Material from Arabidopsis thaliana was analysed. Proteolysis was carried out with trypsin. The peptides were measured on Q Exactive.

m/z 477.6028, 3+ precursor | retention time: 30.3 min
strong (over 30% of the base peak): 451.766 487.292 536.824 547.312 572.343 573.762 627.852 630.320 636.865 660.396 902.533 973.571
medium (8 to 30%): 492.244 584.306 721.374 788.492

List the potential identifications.
GTEAVANKLAELSK
Probability correct: 99%
Lower-ranked matches: n/a

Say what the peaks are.
m/z 547.31: y_5
m/z 660.40: y_6
m/z 788.49: y_7
m/z 902.53: y_8
m/z 973.57: y_9
m/z 487.29: y_9^2+
m/z 536.82: y_10^2+
m/z 572.34: y_11^2+
m/z 636.87: y_12^2+